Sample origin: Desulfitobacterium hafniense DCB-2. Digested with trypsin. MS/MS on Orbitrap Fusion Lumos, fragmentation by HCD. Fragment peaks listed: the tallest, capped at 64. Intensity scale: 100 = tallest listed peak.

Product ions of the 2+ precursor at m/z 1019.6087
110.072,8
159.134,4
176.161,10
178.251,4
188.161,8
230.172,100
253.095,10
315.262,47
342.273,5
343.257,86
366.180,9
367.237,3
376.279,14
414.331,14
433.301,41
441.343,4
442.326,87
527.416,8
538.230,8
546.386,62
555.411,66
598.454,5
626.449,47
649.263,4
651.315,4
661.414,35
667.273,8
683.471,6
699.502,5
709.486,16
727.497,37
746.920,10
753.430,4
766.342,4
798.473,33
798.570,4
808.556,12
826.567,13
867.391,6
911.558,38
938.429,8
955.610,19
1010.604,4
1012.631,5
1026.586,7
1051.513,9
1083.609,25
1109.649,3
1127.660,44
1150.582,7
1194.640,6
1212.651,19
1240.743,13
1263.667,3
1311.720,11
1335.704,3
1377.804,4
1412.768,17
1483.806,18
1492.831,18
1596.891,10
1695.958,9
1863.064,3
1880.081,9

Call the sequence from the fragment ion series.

A precursor at m/z 1019.6087 with charge 2+ means a neutral mass of 2037.203 Da.

y series | from C-terminus | start H2O + H+ (19.018):
y1 376.279: +357.261 = K(+229.16)
y2 433.301: +57.022 = G
y3 546.386: +113.085 = L/I
y4 661.414: +115.028 = D
y5 798.473: +137.059 = H
y6 911.558: +113.085 = L/I
y7 1026.586: +115.028 = D
y8 1083.609: +57.023 = G
y9 1212.651: +129.042 = E
y10 1311.720: +99.069 = V
y11 1412.768: +101.048 = T
y12 1483.806: +71.038 = A
y13 1596.891: +113.085 = L/I
y14 1695.958: +99.067 = V
Gap between the last y ion and the whole peptide (MH+): 342.25 = L/I with the terminal +229.16

b series | from N-terminus | start H+ (1.007):
b1 343.257: +342.250 = L/I with the terminal +229.16
b2 442.326: +99.069 = V
b3 555.411: +113.085 = L/I
b4 626.449: +71.038 = A
b5 727.497: +101.048 = T
b6 826.567: +99.070 = V
b7 955.610: +129.043 = E
b8 1012.631: +57.021 = G
b9 1127.660: +115.029 = D
b10 1240.743: +113.083 = L/I
b11 1377.804: +137.061 = H
b12 1492.831: +115.027 = D
From the last b ion to the whole peptide (MH+, less water): 527.37 = an unassigned stretch

The matched peptide reads (+229.16)-IVLATVEGDLHDIGK(+229.16) and has a calculated mass of 2037.188 Da. The ladders do not distinguish L from I.

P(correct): 0.99
Peak assignments:
| m/z | ion |
|---|---|
| 110.072 | imm(H) |
| 230.172 | whole tag |
| 253.095 | internal HD |
| 315.262 | a1 |
| 343.257 | b1 |
| 366.180 | internal DLH |
| 376.279 | y1 |
| 414.331 | a2 |
| 433.301 | y2 |
| 442.326 | b2 |
| 527.416 | a3 |
| 546.386 | y3 |
| 555.411 | b3 |
| 598.454 | a4 |
| 626.449 | b4 |
| 661.414 | y4 |
| 699.502 | a5 |
| 709.486 | b5-18 |
| 727.497 | b5 |
| 746.920 | b12^2 |
| 798.473 | y5 |
| 798.570 | a6 |
| 808.556 | b6-18 |
| 826.567 | b6 |
| 911.558 | y6 |
| 955.610 | b7 |
| 1010.604 | prec-18^2 |
| 1012.631 | b8 |
| 1026.586 | y7 |
| 1083.609 | y8 |
| 1109.649 | b9-18 |
| 1127.660 | b9 |
| 1194.640 | y9-18 |
| 1212.651 | y9 |
| 1240.743 | b10 |
| 1311.720 | y10 |
| 1377.804 | b11 |
| 1412.768 | y11 |
| 1483.806 | y12 |
| 1492.831 | b12 |
| 1596.891 | y13 |
| 1695.958 | y14 |